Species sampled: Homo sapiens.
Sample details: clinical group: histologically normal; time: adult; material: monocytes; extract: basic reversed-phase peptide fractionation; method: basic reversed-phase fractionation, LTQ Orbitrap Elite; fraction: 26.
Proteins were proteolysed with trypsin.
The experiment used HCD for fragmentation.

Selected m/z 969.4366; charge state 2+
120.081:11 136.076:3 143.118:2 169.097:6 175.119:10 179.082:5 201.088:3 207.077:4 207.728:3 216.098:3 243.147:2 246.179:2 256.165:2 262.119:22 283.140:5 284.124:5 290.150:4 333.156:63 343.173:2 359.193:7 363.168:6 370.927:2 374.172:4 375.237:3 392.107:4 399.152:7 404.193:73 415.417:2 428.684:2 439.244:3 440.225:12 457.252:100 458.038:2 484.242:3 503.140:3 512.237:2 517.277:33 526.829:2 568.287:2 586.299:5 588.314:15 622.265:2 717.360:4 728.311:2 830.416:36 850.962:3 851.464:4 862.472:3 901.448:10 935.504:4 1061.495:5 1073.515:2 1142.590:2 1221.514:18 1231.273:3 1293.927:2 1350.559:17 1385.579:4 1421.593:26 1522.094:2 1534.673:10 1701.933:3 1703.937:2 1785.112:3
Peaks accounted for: y4 = 457.252; b4 = 404.193; b3 = 333.156; y7 = 830.416; b5 = 517.277; y12 = 1421.593; b2 = 262.119; y10 = 1221.514; y11 = 1350.559; b6 = 588.314; y4-NH3 = 440.225; F immonium = 120.081; y1 = 175.119; y8 = 901.448; y13 = 1534.673; AP internal = 169.097; y5 = 586.299; PGQ internal = 283.140; EPG internal = 284.124; C[Carbamidomethyl]C[Carbamidomethyl]A internal = 392.107; b7 = 717.360; FAA internal = 290.150; PFE internal = 374.172; AE internal = 201.088; y4-H2O = 439.244; y5-H2O = 568.287; AAL internal = 256.165; y3-NH3 = 343.173
Best match: [Carbamyl]-AFAALAEC[Carbamidomethyl]C[Carbamidomethyl]APFEPGQR
ID confidence: very strong
PTMs: carbamylation on the N-terminus, carbamidomethylation on C8 and carbamidomethylation on C9
Elemental formula: C83H124N24O26S2
Error: +1.4 ppm
Share of listed intensity explained: 82%
Bonds covered: 11 of 16